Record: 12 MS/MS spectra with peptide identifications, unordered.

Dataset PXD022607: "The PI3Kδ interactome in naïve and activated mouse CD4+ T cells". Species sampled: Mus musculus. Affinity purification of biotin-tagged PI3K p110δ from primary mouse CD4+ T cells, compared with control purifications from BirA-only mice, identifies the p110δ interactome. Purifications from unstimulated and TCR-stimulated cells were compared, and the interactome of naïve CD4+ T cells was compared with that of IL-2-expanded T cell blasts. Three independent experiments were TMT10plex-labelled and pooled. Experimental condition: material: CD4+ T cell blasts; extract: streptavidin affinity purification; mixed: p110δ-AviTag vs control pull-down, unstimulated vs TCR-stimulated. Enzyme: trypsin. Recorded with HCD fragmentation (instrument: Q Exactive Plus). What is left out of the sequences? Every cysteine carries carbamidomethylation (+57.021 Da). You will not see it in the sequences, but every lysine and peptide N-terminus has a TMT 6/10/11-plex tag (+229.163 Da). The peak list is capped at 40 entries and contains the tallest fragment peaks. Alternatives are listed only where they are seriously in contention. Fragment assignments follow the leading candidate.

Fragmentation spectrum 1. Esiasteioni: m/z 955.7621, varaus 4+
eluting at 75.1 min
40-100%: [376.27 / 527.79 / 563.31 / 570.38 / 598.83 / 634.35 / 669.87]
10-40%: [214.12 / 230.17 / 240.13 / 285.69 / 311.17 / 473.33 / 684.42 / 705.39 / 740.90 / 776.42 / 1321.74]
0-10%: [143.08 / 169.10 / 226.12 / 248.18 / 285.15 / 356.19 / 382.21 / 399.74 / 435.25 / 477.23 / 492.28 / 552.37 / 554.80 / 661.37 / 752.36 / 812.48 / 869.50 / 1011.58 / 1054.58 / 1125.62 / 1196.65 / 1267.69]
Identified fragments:
| m/z | ion |
|---|---|
| 376.27 | y1 |
| 473.33 | y2 |
| 570.38 | y3 |
| 285.69 | y3^2 |
| 684.42 | y4 |
| 812.48 | y5 |
| 1011.58 | y7 |
| 1321.74 | y11 |
| 661.37 | y11^2 |
| 869.50 | b6 |
| 1054.58 | b8 |
| 1125.62 | b9 |
| 1196.65 | b10 |
| 1267.69 | b11 |
| 552.37 | y3-H2O |
| 214.12 | int(AAA) |
| 240.13 | int(PAA) |
| 285.15 | int(AAAA) |
| 311.17 | int(PAAA) |
| 382.21 | int(PAAAA) |
| 230.17 | intact tag |
Top hit: LAQQQANAAAAAAAAAATATSTAATTPAAAAQQNPPK (good)
Calculated mass: 3819.0281 Da
Precursor mass error: -2.3 ppm
Intensity explained: 43%
Bond coverage: 12 of 36
Source protein: F-box-like/WD repeat-containing protein TBL1X (Tbl1x, Q9QXE7)
Protein's organism: Mus musculus
Precursor neutral mass: 3819.019 Da
Order not fixed by the main ion series: L1-A6, N7-A8, A12-T26, P27-A30, A31-Q32

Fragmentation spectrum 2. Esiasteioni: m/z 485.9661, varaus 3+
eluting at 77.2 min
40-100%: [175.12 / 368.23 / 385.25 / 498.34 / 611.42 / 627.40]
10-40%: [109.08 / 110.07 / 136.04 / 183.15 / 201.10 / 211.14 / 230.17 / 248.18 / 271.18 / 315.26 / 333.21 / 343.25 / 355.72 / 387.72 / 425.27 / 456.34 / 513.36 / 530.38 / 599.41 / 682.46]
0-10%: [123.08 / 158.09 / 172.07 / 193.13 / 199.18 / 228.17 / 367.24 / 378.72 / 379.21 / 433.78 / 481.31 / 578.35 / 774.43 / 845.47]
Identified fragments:
| m/z | ion |
|---|---|
| 175.12 | y1 |
| 385.25 | y3 |
| 193.13 | y3^2 |
| 498.34 | y4 |
| 611.42 | y5 |
| 682.46 | y6 |
| 343.25 | b1 |
| 456.34 | b2 |
| 513.36 | b3 |
| 627.40 | b4 |
| 774.43 | b5 |
| 845.47 | b6 |
| 158.09 | y1-NH3 |
| 271.18 | y2-NH3 |
| 367.24 | y3-H2O |
| 368.23 | y3-NH3 |
| 481.31 | y4-NH3 |
| 315.26 | a1 |
| 599.41 | a4 |
| 172.07 | int(GN) |
| 183.15 | int(LP-CO) |
| 211.14 | int(LP) |
| 230.17 | intact tag |
Top hit: LIGNM[+15.9949]ALLPLR (firm)
Calculated mass: 1454.8846 Da
Precursor mass error: -5.6 ppm
Intensity explained: 73%
Bond coverage: 9 of 10
Source protein: Actin-related protein 2/3 complex subunit 3 (Arpc3, Q9JM76)
Protein's organism: Mus musculus
Precursor neutral mass: 1454.876 Da
Order not fixed by the main ion series: P9-L10

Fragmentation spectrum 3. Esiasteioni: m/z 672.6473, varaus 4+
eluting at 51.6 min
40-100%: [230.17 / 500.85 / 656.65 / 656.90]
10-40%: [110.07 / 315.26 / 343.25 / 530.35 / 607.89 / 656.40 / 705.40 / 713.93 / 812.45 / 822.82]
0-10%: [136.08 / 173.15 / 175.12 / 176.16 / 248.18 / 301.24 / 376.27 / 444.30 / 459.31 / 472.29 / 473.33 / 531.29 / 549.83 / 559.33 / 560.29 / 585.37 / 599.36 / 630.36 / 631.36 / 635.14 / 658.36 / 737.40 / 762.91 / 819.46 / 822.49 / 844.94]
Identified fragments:
| m/z | ion |
|---|---|
| 376.27 | y1 |
| 473.33 | y2 |
| 530.35 | y3 |
| 444.30 | y4^2 |
| 500.85 | y5^2 |
| 607.89 | y7^2 |
| 713.93 | y9^2 |
| 343.25 | b1 |
| 472.29 | b2 |
| 658.36 | b4 |
| 631.36 | b7^2 |
| 737.40 | b9^2 |
| 656.40 | y8-H2O^2 |
| 656.90 | y8-NH3^2 |
| 315.26 | a1 |
| 630.36 | a4 |
| 656.65 | prec-CH4SO^4 |
| 230.17 | intact tag |
Top hit: IEGEM[+15.9949]KVPDVDIKGPK (firm)
Calculated mass: 2686.5751 Da
Precursor mass error: -5.6 ppm
Intensity explained: 72%
Bond coverage: 10 of 15
Source protein: AHNAK nucleoprotein (Ahnak, E9Q616)
Protein's organism: Mus musculus
Precursor neutral mass: 2686.560 Da
Order not fixed by the main ion series: G3-E4, M5-V7, P8-D9, V10-D11

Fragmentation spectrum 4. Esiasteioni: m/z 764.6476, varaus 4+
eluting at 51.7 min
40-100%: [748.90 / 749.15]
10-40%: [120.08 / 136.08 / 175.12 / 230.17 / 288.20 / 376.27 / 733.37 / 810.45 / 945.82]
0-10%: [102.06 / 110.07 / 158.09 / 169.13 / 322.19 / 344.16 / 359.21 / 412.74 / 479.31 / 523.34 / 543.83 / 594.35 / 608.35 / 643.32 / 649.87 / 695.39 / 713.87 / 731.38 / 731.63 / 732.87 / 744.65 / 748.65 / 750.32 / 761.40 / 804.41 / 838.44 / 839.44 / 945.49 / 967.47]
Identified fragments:
| m/z | ion |
|---|---|
| 175.12 | y1 |
| 322.19 | y2 |
| 838.44 | y7 |
| 967.47 | y8 |
| 359.21 | b1 |
| 479.31 | b4^2 |
| 543.83 | b5^2 |
| 608.35 | b6^2 |
| 158.09 | y1-NH3 |
| 748.65 | prec-CH4SO^4 |
| 102.06 | imm(E) |
| 120.08 | imm(F) |
| 230.17 | intact tag |
| 839.44 | y7+i |
Top hit: EKLQEEM[+15.9949]LQREEAESTLQSFR (good)
Calculated mass: 3054.5698 Da
Precursor mass error: -2.8 ppm
Intensity explained: 24%
Bond coverage: 8 of 20
Source protein: Vimentin (Vim, P20152)
Protein's organism: Mus musculus
Precursor neutral mass: 3054.561 Da
Order not fixed by the main ion series: K2-Q4, M7-A13, S15-S19

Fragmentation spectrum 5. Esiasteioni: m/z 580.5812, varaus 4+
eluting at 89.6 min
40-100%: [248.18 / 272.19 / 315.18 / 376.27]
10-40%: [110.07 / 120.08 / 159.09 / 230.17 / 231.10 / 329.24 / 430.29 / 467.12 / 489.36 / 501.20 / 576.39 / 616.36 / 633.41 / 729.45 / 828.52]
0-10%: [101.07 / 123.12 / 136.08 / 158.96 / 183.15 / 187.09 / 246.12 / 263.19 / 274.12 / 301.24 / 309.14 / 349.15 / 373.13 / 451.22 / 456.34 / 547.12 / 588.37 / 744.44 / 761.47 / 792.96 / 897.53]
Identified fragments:
| m/z | ion |
|---|---|
| 376.27 | y1 |
| 489.36 | y2 |
| 576.39 | y3 |
| 633.41 | y4 |
| 761.47 | y5 |
| 329.24 | b1 |
| 430.29 | b2 |
| 616.36 | b3 |
| 729.45 | b4 |
| 828.52 | b5 |
| 744.44 | y5-NH3 |
| 897.53 | b6-H2O |
| 301.24 | a1 |
| 588.37 | a3 |
| 231.10 | int(TE) |
| 246.12 | int(SW-CO) |
| 274.12 | int(SW) |
| 101.07 | imm(Q) |
| 159.09 | imm(W) |
| 230.17 | intact tag |
Top hit: VTWLVSWTENIQGSIK (firm)
Calculated mass: 2318.3040 Da
Precursor mass error: -3.6 ppm
Intensity explained: 49%
Bond coverage: 10 of 15
Source protein: DNA topoisomerase 1 (Top1, Q04750)
Protein's organism: Mus musculus
Precursor neutral mass: 2318.296 Da
Order not fixed by the main ion series: S6-I11

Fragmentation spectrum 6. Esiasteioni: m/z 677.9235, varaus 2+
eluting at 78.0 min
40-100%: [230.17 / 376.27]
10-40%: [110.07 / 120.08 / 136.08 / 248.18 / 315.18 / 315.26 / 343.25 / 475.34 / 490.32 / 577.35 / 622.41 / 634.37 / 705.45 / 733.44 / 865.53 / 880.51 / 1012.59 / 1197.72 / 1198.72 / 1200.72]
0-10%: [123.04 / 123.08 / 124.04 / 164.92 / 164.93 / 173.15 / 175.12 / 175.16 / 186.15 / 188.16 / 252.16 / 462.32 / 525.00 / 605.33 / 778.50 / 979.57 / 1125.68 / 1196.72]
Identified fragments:
| m/z | ion |
|---|---|
| 376.27 | y1 |
| 475.34 | y2 |
| 622.41 | y3 |
| 778.50 | y5 |
| 865.53 | y6 |
| 1012.59 | y7 |
| 343.25 | b1 |
| 490.32 | b2 |
| 577.35 | b3 |
| 634.37 | b4 |
| 733.44 | b5 |
| 880.51 | b6 |
| 979.57 | b7 |
| 315.26 | a1 |
| 462.32 | a2 |
| 705.45 | a5 |
| 120.08 | imm(F) |
| 230.17 | intact tag |
Top hit: LFSGVFVK (firm)
Calculated mass: 1353.8426 Da
Precursor mass error: -7.5 ppm
Intensity explained: 70%
Bond coverage: 7 of 7
Source protein: Large ribosomal subunit protein uL30-like 1 (Rpl7l1, Q9D8M4)
Protein's organism: Mus musculus
Precursor neutral mass: 1353.832 Da
Order not fixed by the main ion series: none

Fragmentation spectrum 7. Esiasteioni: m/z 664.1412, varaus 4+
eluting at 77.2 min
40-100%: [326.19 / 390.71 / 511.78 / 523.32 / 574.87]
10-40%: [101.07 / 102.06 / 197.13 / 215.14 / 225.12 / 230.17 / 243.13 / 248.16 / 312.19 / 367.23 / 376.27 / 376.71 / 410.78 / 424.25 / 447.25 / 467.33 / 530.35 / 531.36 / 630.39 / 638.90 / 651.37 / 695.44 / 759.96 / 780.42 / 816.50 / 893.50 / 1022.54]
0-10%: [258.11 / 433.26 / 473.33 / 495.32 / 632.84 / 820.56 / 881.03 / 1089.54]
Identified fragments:
| m/z | ion |
|---|---|
| 376.27 | y1 |
| 820.56 | y3 |
| 410.78 | y3^2 |
| 467.33 | y4^2 |
| 531.36 | y5^2 |
| 574.87 | y6^2 |
| 638.90 | y7^2 |
| 695.44 | y8^2 |
| 759.96 | y9^2 |
| 816.50 | y10^2 |
| 881.03 | y11^2 |
| 367.23 | b1 |
| 424.25 | b2 |
| 523.32 | b3 |
| 651.37 | b4 |
| 326.19 | b4^2 |
| 780.42 | b5 |
| 390.71 | b5^2 |
| 893.50 | b6 |
| 447.25 | b6^2 |
| 1022.54 | b7 |
| 511.78 | b7^2 |
| 632.84 | b9^2 |
| 630.39 | y7-NH3^2 |
| 495.32 | a3 |
| 215.14 | int(EL-CO) |
| 225.12 | int(EL-H2O) |
| 243.13 | int(EL) |
| 258.11 | int(QE) |
| 101.07 | imm(Q) |
| 102.06 | imm(E) |
| 230.17 | intact tag |
Top hit: HGVQELEIELQSQLSKK (firm)
Calculated mass: 2652.5419 Da
Precursor mass error: -2.3 ppm
Intensity explained: 90%
Bond coverage: 15 of 16
Source protein: Keratin, type I cytoskeletal 9 (KRT9, P35527)
Protein's organism: Homo sapiens
Precursor neutral mass: 2652.536 Da
Order not fixed by the main ion series: S15-K16

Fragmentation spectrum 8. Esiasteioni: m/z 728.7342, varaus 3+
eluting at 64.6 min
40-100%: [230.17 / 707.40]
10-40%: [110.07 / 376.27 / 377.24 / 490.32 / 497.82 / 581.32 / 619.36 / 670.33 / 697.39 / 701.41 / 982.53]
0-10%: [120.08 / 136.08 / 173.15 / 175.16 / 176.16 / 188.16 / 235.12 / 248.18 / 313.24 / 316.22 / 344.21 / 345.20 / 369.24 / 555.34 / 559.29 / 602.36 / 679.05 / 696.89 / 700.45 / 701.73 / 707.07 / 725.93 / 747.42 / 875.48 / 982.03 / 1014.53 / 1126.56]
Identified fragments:
| m/z | ion |
|---|---|
| 376.27 | y1 |
| 490.32 | y2 |
| 497.82 | y4^2 |
| 555.34 | y5^2 |
| 725.93 | y8^2 |
| 344.21 | b1 |
| 670.33 | b4-CH4SO |
| 1126.56 | b8-CH4SO |
| 316.22 | a1 |
| 707.40 | prec-CH4SO^3 |
| 120.08 | imm(F) |
| 230.17 | intact tag |
Top hit: NM[+15.9949]QDLVEDFKNK (firm)
Calculated mass: 2183.1865 Da
Precursor mass error: -2.6 ppm
Intensity explained: 53%
Bond coverage: 6 of 11
Source protein: Keratin, type II cytoskeletal 5 (KRT5, P13647)
Protein's organism: Homo sapiens
Precursor neutral mass: 2183.181 Da
Order not fixed by the main ion series: M2-D4, L5-E7, F9-K10

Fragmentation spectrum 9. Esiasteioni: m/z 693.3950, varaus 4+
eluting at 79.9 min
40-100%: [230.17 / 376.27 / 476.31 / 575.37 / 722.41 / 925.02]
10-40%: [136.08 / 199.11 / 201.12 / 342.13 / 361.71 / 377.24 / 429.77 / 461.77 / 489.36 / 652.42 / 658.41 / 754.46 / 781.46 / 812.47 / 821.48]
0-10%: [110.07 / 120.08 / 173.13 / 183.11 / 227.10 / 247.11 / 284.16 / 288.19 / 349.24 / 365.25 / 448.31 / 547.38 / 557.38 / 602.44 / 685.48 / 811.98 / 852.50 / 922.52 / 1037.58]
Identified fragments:
| m/z | ion |
|---|---|
| 376.27 | y1 |
| 489.36 | y2 |
| 652.42 | y3 |
| 781.46 | y4 |
| 852.50 | y5 |
| 1037.58 | y7 |
| 754.46 | y9^2 |
| 811.98 | y10^2 |
| 925.02 | y12^2 |
| 377.24 | b1 |
| 476.31 | b2 |
| 575.37 | b3 |
| 722.41 | b4 |
| 821.48 | b5 |
| 922.52 | b6 |
| 658.41 | b4-CH4SO |
| 349.24 | a1 |
| 448.31 | a2 |
| 547.38 | a3 |
| 173.13 | int(VT-CO) |
| 183.11 | int(VT-H2O) |
| 199.11 | int(TP) |
| 201.12 | int(VT) |
| 227.10 | int(PE) |
| 247.11 | int(VM[+15.9949]) |
| 342.13 | int(PED) |
| 812.47 | int(PEDLK) |
| 120.08 | imm(F) |
| 136.08 | imm(Y) |
| 230.17 | intact tag |
Top hit: FVVM[+15.9949]VTPEDLKANAEYIK (firm)
Calculated mass: 2769.5595 Da
Precursor mass error: -3.1 ppm
Intensity explained: 84%
Bond coverage: 14 of 17
Precursor neutral mass: 2769.551 Da
Order not fixed by the main ion series: P7-E8, L10-K11, A12-N13

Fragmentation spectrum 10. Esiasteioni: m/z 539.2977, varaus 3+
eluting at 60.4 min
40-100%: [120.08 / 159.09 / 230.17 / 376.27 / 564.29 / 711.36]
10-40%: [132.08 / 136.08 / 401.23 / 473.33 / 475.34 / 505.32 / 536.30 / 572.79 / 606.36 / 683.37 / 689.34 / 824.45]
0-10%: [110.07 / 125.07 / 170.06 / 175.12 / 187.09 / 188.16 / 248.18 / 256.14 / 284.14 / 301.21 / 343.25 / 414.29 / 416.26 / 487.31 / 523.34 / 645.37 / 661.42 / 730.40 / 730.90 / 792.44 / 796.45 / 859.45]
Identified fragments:
| m/z | ion |
|---|---|
| 376.27 | y1 |
| 505.32 | y2 |
| 606.36 | y3 |
| 792.44 | y4 |
| 401.23 | b2 |
| 564.29 | b3 |
| 711.36 | b4 |
| 824.45 | b5 |
| 487.31 | y2-H2O |
| 536.30 | a3 |
| 683.37 | a4 |
| 796.45 | a5 |
| 120.08 | imm(F) |
| 136.08 | imm(Y) |
| 159.09 | imm(W) |
| 230.17 | intact tag |
Top hit: GNYFLWTEK (firm)
Calculated mass: 1614.8812 Da
Precursor mass error: -6.1 ppm
Intensity explained: 75%
Bond coverage: 7 of 8
Source protein: GRB2-related adaptor protein 2 (Grap2, O89100)
Protein's organism: Mus musculus
Precursor neutral mass: 1614.871 Da
Order not fixed by the main ion series: G1-N2

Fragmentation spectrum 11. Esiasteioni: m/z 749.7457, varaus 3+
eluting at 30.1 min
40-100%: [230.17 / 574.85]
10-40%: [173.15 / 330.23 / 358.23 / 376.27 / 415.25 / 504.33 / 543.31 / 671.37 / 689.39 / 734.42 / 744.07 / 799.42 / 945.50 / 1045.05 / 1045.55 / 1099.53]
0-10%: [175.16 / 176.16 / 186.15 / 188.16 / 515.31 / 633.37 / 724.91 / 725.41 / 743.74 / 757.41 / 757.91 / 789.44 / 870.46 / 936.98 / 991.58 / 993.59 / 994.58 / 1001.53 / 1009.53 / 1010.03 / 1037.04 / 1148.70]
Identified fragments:
| m/z | ion |
|---|---|
| 376.27 | y1 |
| 504.33 | y2 |
| 633.37 | y3 |
| 734.42 | y4 |
| 1148.70 | y6 |
| 574.85 | y6^2 |
| 689.39 | y9^2 |
| 724.91 | y10^2 |
| 945.50 | y14^2 |
| 358.23 | b1 |
| 415.25 | b2 |
| 543.31 | b3 |
| 671.37 | b4 |
| 799.42 | b5 |
| 870.46 | b6 |
| 1099.53 | b9 |
| 757.41 | b11^2 |
| 936.98 | y14-NH3^2 |
| 330.23 | a1 |
| 515.31 | a3 |
| 743.74 | prec-H2O^3 |
| 744.07 | prec-NH3^3 |
| 230.17 | intact tag |
| 725.41 | y10^2+i |
| 757.91 | b11^2+i |
Top hit: QGQQQAGGDGKTEQK (firm)
Calculated mass: 2246.2224 Da
Precursor mass error: -3.2 ppm
Intensity explained: 77%
Bond coverage: 11 of 14
Source protein: Heterogeneous nuclear ribonucleoprotein U (Hnrnpu, Q8VEK3)
Protein's organism: Mus musculus
Precursor neutral mass: 2246.215 Da
Order not fixed by the main ion series: G7-D9, G10-K11

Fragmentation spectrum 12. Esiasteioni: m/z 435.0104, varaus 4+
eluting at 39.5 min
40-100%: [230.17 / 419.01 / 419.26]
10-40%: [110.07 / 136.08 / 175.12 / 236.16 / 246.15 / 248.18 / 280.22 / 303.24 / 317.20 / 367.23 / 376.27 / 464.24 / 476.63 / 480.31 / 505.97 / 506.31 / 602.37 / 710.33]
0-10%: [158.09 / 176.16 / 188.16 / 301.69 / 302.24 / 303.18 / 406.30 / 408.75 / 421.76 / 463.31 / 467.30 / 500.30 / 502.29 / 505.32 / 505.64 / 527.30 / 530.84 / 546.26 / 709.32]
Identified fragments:
| m/z | ion |
|---|---|
| 376.27 | y1 |
| 505.32 | y2 |
| 602.37 | y3 |
| 301.69 | y3^2 |
| 480.31 | y4^2 |
| 530.84 | y5^2 |
| 317.20 | b1 |
| 464.24 | b2 |
| 419.01 | prec-CH4SO^4 |
| 230.17 | intact tag |
| 419.26 | prec-CH4SO^4+i |
Top hit: SM[+15.9949]VNTKPEK (firm)
Calculated mass: 1736.0111 Da
Precursor mass error: +0.8 ppm
Intensity explained: 50%
Bond coverage: 7 of 8
Source protein: Hsp90 co-chaperone Cdc37 (Cdc37, Q61081)
Protein's organism: Mus musculus
Precursor neutral mass: 1736.012 Da
Order not fixed by the main ion series: V3-N4